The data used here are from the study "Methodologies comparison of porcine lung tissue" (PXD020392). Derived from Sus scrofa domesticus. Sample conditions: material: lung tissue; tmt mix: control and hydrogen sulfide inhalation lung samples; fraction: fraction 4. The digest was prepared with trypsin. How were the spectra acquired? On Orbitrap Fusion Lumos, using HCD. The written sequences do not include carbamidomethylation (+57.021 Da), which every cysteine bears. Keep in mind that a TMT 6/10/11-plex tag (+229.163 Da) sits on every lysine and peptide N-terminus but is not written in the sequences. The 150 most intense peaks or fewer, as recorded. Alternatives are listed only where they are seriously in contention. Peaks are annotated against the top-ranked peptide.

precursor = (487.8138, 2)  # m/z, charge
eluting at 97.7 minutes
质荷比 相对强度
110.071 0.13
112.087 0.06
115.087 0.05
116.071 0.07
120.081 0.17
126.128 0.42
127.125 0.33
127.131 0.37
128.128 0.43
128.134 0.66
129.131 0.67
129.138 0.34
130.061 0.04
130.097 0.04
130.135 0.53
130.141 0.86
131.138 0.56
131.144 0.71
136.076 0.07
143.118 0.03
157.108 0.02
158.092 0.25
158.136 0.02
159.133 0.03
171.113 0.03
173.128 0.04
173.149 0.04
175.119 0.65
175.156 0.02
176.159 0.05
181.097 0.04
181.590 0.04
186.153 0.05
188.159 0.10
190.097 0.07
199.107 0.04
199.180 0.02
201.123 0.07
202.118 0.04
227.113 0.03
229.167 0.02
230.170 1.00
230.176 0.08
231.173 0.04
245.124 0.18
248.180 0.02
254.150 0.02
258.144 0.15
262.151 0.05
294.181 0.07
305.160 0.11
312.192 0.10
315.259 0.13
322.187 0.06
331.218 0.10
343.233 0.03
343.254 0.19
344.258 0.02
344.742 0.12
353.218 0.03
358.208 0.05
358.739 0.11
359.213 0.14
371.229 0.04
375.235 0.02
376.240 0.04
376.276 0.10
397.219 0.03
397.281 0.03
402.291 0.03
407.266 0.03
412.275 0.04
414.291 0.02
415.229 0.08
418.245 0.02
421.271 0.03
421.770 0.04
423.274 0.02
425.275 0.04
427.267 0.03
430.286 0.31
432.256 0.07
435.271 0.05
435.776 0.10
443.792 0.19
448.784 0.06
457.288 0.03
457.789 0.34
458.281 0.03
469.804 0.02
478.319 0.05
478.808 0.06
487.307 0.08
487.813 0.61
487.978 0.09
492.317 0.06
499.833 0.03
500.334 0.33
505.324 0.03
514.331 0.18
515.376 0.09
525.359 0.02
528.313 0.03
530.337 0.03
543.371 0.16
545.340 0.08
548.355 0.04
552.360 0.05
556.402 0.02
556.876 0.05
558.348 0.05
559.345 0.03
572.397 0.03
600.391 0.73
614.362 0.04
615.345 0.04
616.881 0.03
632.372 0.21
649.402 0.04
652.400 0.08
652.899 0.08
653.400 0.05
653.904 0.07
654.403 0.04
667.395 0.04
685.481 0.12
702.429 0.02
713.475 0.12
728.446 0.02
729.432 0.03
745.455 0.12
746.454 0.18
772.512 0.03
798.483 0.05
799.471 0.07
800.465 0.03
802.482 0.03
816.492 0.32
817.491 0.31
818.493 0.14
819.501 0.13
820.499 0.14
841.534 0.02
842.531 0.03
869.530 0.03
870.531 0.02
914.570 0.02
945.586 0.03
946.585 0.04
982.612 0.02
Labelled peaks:
m/z 175.12: y1
m/z 262.15: y2
m/z 375.24: y3
m/z 432.26: y4
m/z 545.34: y5
m/z 632.37: y6
m/z 343.25: b1
m/z 430.29: b2
m/z 543.37: b3
m/z 600.39: b4
m/z 713.48: b5
m/z 157.11: y1-H2O
m/z 158.09: y1-NH3
m/z 245.12: y2-NH3
m/z 358.21: y3-NH3
m/z 415.23: y4-NH3
m/z 528.31: y5-NH3
m/z 614.36: y6-H2O
m/z 615.35: y6-NH3
m/z 412.28: b2-H2O
m/z 525.36: b3-H2O
m/z 315.26: a1
m/z 402.29: a2
m/z 515.38: a3
m/z 572.40: a4
m/z 685.48: a5
m/z 478.81: parent-H2O++
m/z 487.81: parent++
m/z 258.14: internal-SLG
m/z 371.23: internal-SLGL
m/z 112.09: R-NH3 immonium
m/z 230.17: tag ion
m/z 126.13: tag reporter
m/z 127.13: tag reporter
m/z 127.13: tag reporter
m/z 128.13: tag reporter
m/z 128.13: tag reporter
m/z 129.13: tag reporter
m/z 129.14: tag reporter
m/z 130.14: tag reporter
m/z 130.14: tag reporter
m/z 131.14: tag reporter
m/z 131.14: tag reporter
m/z 231.17: tag ion isotope
m/z 344.26: b1 isotope
Putative peptide: LSLGLSR (possible, 55%); LSIGISR (unlikely, 15%); ISIGLSR (unlikely, 15%); ISLGLSR (unlikely, 15%)
The sequence fits with Ile and with Leu.
Measured neutral mass: 973.613 Da
Probable second peptide in the scan: EKPTLIFR (3+), giving y2 322.19, y3 435.27, y4 548.36, y5 649.40, y6 746.45, b4 914.57